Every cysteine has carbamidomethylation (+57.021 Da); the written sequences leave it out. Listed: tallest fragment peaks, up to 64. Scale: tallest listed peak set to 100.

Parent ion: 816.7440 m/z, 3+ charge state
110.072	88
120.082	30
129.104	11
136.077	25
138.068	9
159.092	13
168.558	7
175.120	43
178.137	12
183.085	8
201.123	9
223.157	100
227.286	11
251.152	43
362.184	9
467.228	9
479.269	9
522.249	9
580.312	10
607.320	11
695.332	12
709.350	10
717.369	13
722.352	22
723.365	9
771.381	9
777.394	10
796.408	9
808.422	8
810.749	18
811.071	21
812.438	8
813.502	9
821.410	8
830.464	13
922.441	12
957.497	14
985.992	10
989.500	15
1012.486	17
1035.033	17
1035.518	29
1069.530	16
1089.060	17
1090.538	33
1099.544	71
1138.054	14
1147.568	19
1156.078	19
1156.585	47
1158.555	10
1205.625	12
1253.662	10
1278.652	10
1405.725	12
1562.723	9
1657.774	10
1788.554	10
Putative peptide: HIEVQILGDQYGNILHLYER with a potassium ion in place of a proton (+37.956 Da); the site is not settled (good, 90%)
Source protein: Pyruvate carboxylase, mitochondrial (PC, P11498)
Species: Homo sapiens
Neutral mass: 2447.210 Da
Peak assignments:
110.072 → immonium H
136.077 → immonium Y
175.120 → y(1)
223.157 → a(2)
251.152 → b(2)
362.184 → b(3)-H2O
467.228 → y(3)
479.269 → b(4)
522.249 → b(9)(2+)
580.312 → y(4)
607.320 → b(5)
717.369 → y(5)
810.749 → p-H2O(3+)
811.071 → p-NH3(3+)
812.438 → y(6)-H2O
830.464 → y(6)
1035.033 → y(17)(2+)
1090.538 → y(18)-H2O(2+)
1099.544 → y(18)(2+)
1147.568 → y(19)-NH3(2+)
1156.078 → y(19)(2+)
1156.585 → y(19)(2+) M+1
1405.725 → y(11)

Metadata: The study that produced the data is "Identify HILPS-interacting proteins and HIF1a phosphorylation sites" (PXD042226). The analysed material came from Homo sapiens. Sample conditions: material: RNA pull-down eluate; treatment: bait: biotinylated antisense HILPS RNA (control). Digestion: trypsin. Acquisition details: instrument Q Exactive, fragmentation HCD.